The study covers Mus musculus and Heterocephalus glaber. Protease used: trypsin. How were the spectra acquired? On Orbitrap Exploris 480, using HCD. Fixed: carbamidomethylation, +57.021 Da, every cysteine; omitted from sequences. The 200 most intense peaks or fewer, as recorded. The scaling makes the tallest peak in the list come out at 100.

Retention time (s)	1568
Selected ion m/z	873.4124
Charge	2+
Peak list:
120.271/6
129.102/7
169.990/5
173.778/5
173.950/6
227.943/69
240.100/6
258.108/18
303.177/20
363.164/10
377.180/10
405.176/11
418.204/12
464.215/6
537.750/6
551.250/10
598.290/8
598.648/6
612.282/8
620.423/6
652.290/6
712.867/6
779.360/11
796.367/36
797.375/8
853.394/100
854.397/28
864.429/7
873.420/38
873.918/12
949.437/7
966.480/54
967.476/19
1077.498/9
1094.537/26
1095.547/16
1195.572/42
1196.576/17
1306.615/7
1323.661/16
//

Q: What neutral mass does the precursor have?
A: 1744.810 Da, calculated as (m/z − 1.00728) × 2.

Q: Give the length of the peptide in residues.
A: Residues: 17.

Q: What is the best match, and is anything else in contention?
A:
1. STSFQTQLGPSGHDAGR - secure

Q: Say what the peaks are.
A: 258.11 b3-H2O+, 303.18 y3+, 363.16 int(SFQ), 377.18 int(FQT), 405.18 b4-H2O+, 418.20 y4+, 464.22 int(TSFQ), 551.25 b5+, 598.29 y12++, 612.28 y6+, 652.29 b6+, 779.36 y15++, 796.37 y8+, 797.38 y8+ 13C, 853.39 y9+, 854.40 y9+ 13C, 949.44 y10-NH3+, 966.48 y10+, 967.48 y10+ 13C, 1077.50 y11-NH3+, 1094.54 y11+, 1095.55 y11+ 13C, 1195.57 y12+, 1196.58 y12+ 13C, 1306.62 y13-NH3+, 1323.66 y13+

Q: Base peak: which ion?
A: What appears at m/z 853.394 is y9+, namely the last 9 residues (GPSGHDAGR), charge 1+.